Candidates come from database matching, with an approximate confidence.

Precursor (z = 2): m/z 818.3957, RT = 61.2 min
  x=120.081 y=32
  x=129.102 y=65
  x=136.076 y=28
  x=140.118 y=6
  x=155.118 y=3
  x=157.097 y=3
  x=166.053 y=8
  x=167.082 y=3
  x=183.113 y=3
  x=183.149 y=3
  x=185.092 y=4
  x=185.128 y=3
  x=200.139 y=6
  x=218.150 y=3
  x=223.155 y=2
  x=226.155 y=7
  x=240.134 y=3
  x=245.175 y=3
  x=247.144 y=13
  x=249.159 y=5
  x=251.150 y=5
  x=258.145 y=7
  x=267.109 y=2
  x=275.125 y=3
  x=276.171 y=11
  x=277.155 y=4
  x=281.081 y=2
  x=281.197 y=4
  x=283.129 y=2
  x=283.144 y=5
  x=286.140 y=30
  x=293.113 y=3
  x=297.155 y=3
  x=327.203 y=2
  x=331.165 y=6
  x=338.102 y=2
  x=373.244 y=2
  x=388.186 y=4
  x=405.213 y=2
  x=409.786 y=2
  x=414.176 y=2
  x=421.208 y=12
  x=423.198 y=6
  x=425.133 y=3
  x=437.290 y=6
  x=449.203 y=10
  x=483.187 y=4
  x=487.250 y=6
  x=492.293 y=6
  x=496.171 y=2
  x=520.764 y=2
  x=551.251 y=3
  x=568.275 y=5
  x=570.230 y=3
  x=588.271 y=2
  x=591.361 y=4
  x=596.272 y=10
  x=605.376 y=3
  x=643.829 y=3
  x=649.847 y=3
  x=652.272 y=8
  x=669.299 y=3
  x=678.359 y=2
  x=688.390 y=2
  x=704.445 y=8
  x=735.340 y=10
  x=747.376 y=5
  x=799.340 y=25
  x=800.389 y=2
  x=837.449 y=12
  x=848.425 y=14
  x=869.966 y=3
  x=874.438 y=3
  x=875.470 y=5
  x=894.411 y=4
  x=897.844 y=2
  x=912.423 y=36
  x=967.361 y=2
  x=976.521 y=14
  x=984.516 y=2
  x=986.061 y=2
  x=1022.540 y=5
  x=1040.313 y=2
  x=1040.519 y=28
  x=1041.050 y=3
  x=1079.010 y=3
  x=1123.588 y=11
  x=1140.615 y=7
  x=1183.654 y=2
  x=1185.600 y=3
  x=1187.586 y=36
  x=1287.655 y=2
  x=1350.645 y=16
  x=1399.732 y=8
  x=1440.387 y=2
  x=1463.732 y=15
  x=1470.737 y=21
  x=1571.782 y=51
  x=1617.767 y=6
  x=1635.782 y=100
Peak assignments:
* 1635.782 = parent
* 912.423 = y8
* 1187.586 = y10
* 120.081 = immonium F
* 286.140 = b3
* 1040.519 = y9
* 136.076 = immonium Y
* 799.340 = y7
* 1470.737 = b13
* 1350.645 = y11
* 1463.732 = y12
* 848.425 = y8-CH4SO
* 976.521 = y9-CH4SO
* 421.208 = a4
* 837.449 = b7
* 276.171 = int(FK)
* 1123.588 = b9-NH3
* 449.203 = b4
* 596.272 = b5
* 735.340 = y7-CH4SO
* 652.272 = y6
* 166.053 = y1
* 1399.732 = y12-CH4SO
* 258.145 = a3
* 1140.615 = b9
* 249.159 = int(IY-CO)
* 568.275 = a5
* 277.155 = int(IY)
* 894.411 = y8-H2O
* 425.133 = y4
* 649.847 = b11 2+
* 281.081 = y2
* 338.102 = y3
* 588.271 = y6-CH4SO
* 520.764 = y9 2+
* 496.171 = y5
* 984.516 = b8
* 678.359 = b12 2+
Best candidate: GDIYFKLFRASGDM[Oxidation]
P(correct): 99%
Calculated monoisotopic mass: 1634.7763 Da; Error: +0.3 ppm; Matched intensity: 62%; Bond coverage: 12 of 13; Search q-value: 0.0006; Protein match: Cation-independent mannose-6-phosphate receptor (IGF2R, P11717); Position in protein: 2151-2164; Taxon: Homo sapiens; Measured neutral mass: 1634.777 Da

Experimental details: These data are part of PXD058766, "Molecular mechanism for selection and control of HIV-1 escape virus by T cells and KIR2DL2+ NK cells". Species in the dataset: Homo sapiens and Human immunodeficiency virus 1. Recorded for this sample: strain: CD4.221-C*12:02; material: B lymphoblastoid cells; treatment: HIV-1 NL4-3 PolV472A infection; genotype: virus Pol V472A mutant; time: 3 days post infection; extract: HLA class I peptides (W6/32 immunoprecipitation); fraction: even fraction pool. The samples were not digested with a protease. The data come from Q Exactive HF.